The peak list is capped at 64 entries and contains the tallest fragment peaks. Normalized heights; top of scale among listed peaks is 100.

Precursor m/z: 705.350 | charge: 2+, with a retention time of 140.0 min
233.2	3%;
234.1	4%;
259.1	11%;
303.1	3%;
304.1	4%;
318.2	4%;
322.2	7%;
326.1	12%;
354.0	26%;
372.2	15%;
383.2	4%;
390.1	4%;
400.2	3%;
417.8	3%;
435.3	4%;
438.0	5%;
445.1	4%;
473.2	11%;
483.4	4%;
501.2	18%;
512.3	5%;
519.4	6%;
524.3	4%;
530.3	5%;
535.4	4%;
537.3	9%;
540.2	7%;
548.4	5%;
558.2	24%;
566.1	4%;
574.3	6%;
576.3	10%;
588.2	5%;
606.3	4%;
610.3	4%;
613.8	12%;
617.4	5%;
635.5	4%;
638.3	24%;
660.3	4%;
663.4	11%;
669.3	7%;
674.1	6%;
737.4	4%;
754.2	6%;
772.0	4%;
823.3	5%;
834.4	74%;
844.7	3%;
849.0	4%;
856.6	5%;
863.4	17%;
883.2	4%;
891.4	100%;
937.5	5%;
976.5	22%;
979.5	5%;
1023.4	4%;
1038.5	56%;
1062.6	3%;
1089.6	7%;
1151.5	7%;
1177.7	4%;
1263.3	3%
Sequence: EEIFGPVTC(cam)VMK (very high, 99%)
Mods: carbamidomethylation on C9
Elemental formula: C62H100N14O19S2
Monoisotopic mass: 1408.6731 Da
Explained intensity: 57%
Backbone bonds with an ion: 7 of 11
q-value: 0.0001
Protein: Aldehyde dehydrogenase family protein (CGC20_26690, A0A3S7WZ18)
Organism: Leishmania donovani
Observed mass: 1408.685 Da
Ion assignments:
233.2	3% = unassigned;
234.1	4% = unassigned;
259.1	11% = b(2);
303.1	3% = unassigned;
304.1	4% = unassigned;
318.2	4% = unassigned;
322.2	7% = unassigned;
326.1	12% = unassigned;
354.0	26% = b(3)-H2O;
372.2	15% = b(3);
383.2	4% = unassigned;
390.1	4% = unassigned;
400.2	3% = unassigned;
417.8	3% = y(7)^2+;
435.3	4% = unassigned;
438.0	5% = unassigned;
445.1	4% = unassigned;
473.2	11% = unassigned;
483.4	4% = unassigned;
501.2	18% = b(4)-H2O;
512.3	5% = unassigned;
519.4	6% = unassigned;
524.3	4% = unassigned;
530.3	5% = unassigned;
535.4	4% = unassigned;
537.3	9% = y(4);
540.2	7% = unassigned;
548.4	5% = unassigned;
558.2	24% = b(5)-H2O;
566.1	4% = unassigned;
574.3	6% = unassigned;
576.3	10% = b(5);
588.2	5% = unassigned;
606.3	4% = unassigned;
610.3	4% = unassigned;
613.8	12% = unassigned;
617.4	5% = unassigned;
635.5	4% = unassigned;
638.3	24% = y(5);
660.3	4% = unassigned;
663.4	11% = unassigned;
669.3	7% = unassigned;
674.1	6% = unassigned;
737.4	4% = y(6);
754.2	6% = unassigned;
772.0	4% = unassigned;
823.3	5% = unassigned;
834.4	74% = y(7);
844.7	3% = unassigned;
849.0	4% = unassigned;
856.6	5% = unassigned;
863.4	17% = unassigned;
883.2	4% = unassigned;
891.4	100% = y(8);
937.5	5% = unassigned;
976.5	22% = unassigned;
979.5	5% = unassigned;
1023.4	4% = unassigned;
1038.5	56% = y(9);
1062.6	3% = unassigned;
1089.6	7% = unassigned;
1151.5	7% = y(10);
1177.7	4% = unassigned;
1263.3	3% = unassigned

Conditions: The specimen is from Leishmania donovani. Deep proteome profiling of Leishmania donovani HU3 promastigotes used for proteogenomic re-annotation of the genome, including new protein-coding genes, N-terminal extensions and post-translational modifications. A single cultured sample was digested by different procedures (S-Trap or in-gel, trypsin or chymotrypsin) and analysed by LC-MS/MS; there are no experimental groups. Conditions of this sample: strain: HU3; material: promastigote cells; time: mid-logarithmic growth phase; medium: RPMI with 10% fetal bovine serum and hemin. Digestion: trypsin. Data acquired on LTQ Orbitrap Velos. Fragment masses are of low resolution, good to about 0.5 m/z.